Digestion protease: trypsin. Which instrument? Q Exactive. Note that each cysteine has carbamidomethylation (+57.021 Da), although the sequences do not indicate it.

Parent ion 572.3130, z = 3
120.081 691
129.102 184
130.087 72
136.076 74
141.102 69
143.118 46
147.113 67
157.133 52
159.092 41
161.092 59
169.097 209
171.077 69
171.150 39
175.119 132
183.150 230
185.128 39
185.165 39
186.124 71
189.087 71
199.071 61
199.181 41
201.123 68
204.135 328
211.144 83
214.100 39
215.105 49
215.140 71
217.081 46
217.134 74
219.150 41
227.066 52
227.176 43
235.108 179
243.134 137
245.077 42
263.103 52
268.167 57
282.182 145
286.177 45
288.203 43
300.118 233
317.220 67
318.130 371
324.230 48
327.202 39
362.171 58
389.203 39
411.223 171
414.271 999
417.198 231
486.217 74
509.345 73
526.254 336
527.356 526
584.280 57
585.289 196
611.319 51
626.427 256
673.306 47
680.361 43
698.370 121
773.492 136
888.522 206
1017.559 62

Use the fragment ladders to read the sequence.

The precursor ion at m/z 572.3130 carries charge 3+, so its neutral mass is 1713.917 Da.

With water plus a proton (19.018) as the starting point, the y ladder from the C-terminus reads:
y1 147.113: +128.095 = K
y2 204.135: +57.022 = G
y3 317.220: +113.085 = L/I
y4 414.271: +97.051 = P
y5 527.356: +113.085 = L/I
y6 626.427: +99.071 = V
y7 773.492: +147.065 = F
y8 888.522: +115.030 = D
y9 1017.559: +129.037 = E
From the last y ion up to MH+: 697.37 = residues not identified by this step

Reading from the N-terminal end, the b series starts at a proton (1.007):
b2 189.087: +188.080 = a mass that would fit G + M, or S + T
b3 318.130: +129.043 = E
b4 417.198: +99.068 = V
b6 585.289: +168.091 = a mass that would fit A + P
b7 698.370: +113.081 = L/I

Putting the steps together: (188.080 Da)EV(168.091 Da)LEDFVLPLGK. This is not a full sequence. Mass does not tell L from I, so L stands for either.

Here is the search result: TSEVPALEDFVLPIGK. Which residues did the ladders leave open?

The gap of 188.080 is TS, calculated 188.080.
The gap of 168.091 is PA, calculated 168.090.
Peptide mass: 1713.919 Da (calculated).

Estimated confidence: 99%
Interpreted peaks:
| m/z | ion |
|---|---|
| 120.081 | F immonium |
| 129.102 | y1-H2O+ |
| 130.087 | y1-NH3+ |
| 141.102 | int. PA-CO |
| 147.113 | y1+ |
| 157.133 | int. AL-CO |
| 161.092 | a2+ |
| 169.097 | int. PA |
| 171.077 | b2-H2O+ |
| 183.150 | int. LP-CO |
| 185.128 | int. AL |
| 186.124 | y2-H2O+ |
| 189.087 | b2+ |
| 199.071 | int. SE-H2O |
| 204.135 | y2+ |
| 211.144 | int. LP |
| 215.140 | int. LE-CO |
| 217.081 | int. SE |
| 227.066 | int. ED-H2O |
| 235.108 | int. DF-CO |
| 243.134 | int. LE |
| 245.077 | int. ED |
| 263.103 | int. DF |
| 268.167 | int. VPA |
| 282.182 | int. PAL |
| 300.118 | b3-H2O+ |
| 317.220 | y3+ |
| 318.130 | b3+ |
| 324.230 | int. LPI |
| 362.171 | int. DFV |
| 389.203 | a4+ |
| 411.223 | int. PALE |
| 414.271 | y4+ |
| 417.198 | b4+ |
| 526.254 | int. PALED |
| 527.356 | y5+ |
| 585.289 | b6+ |
| 626.427 | y6+ |
| 680.361 | b7-H2O+ |
| 698.370 | b7+ |
| 773.492 | y7+ |
| 888.522 | y8+ |
| 1017.559 | y9+ |